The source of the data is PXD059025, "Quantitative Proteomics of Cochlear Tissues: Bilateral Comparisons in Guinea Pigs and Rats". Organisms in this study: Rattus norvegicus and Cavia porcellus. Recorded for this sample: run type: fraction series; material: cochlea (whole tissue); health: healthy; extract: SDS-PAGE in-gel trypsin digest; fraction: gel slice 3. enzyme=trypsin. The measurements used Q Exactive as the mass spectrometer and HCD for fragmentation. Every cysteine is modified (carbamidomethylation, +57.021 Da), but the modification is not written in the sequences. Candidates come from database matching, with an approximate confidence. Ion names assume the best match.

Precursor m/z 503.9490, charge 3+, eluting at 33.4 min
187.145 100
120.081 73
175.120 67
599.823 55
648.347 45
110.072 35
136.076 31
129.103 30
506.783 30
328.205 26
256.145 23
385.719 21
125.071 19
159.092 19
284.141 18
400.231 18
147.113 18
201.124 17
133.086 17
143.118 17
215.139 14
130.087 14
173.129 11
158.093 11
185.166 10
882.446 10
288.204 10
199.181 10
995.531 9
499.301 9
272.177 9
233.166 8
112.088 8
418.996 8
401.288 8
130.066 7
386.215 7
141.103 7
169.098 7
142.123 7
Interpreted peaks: 175.120 -> y1 +R, 400.231 -> y3 +PQ, 499.301 -> y4 +V, 328.205 -> y5²⁺ +R, 385.719 -> y6²⁺ +D, 506.783 -> y8²⁺ +LE, 599.823 -> y9²⁺ +W, 648.347 -> y10²⁺ +P, 215.139 -> b2 +TI, 158.093 -> y1-NH3, 882.446 -> y7-NH3, 995.531 -> y8-NH3, 187.145 -> a2, 256.145 -> int. PW-CO, 284.141 -> int. PW, 112.088 -> Imm-R-NH3, 159.092 -> Imm-W
Leading candidate: TIPWLEDRVPQR
Reliability: secure
Close rivals: none close
Modified residues: none; Molecular formula: C68H108N20O19; Calculated mass: 1508.8100 Da; Precursor mass error: +10.1 ppm; Organism: Cavia porcellus; Precursor neutral mass: 1508.825 Da